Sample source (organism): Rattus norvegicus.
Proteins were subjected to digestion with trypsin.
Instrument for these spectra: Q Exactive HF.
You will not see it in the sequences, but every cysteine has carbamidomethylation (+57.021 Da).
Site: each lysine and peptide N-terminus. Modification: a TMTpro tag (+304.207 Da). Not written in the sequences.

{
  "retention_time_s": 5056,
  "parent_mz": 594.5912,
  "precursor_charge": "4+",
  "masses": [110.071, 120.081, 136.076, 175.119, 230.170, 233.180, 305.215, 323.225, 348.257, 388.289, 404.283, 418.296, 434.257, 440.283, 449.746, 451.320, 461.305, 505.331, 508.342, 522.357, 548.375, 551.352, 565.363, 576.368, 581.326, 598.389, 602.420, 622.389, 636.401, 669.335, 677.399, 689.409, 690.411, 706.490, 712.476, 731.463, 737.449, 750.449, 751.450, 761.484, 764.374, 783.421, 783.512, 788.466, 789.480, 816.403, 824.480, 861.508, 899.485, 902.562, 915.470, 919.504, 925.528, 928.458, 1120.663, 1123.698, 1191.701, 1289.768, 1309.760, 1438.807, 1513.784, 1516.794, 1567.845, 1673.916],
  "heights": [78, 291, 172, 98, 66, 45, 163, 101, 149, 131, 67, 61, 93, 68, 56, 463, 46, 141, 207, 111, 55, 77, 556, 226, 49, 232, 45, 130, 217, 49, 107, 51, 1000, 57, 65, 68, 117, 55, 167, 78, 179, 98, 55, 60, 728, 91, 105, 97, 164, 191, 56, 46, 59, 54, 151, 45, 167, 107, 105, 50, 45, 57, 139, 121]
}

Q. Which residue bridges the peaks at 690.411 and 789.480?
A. The spacing comes out at 99.069. That corresponds to valine (V), residue mass 99.068.

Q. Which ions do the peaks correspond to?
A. 451.320 y1 +K | 508.342 y2 +G | 565.363 y3 +G | 636.401 y4 +A | 737.449 y5 +T | 824.480 y6 +S | 925.528 y7 +T | 505.331 b2 +SL | 576.368 b3 +A | 690.411 b4 +N | 789.480 b5 +V | 902.562 b6 +I | 548.375 a3 | 761.484 a5 | 136.076 Y immonium | 305.215 cleaved tag

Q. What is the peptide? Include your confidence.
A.
1) SLANVILGGYGTTSTAGGK	99%

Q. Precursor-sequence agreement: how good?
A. Theory gives m/z 594.5911; the error is then +0.2 ppm.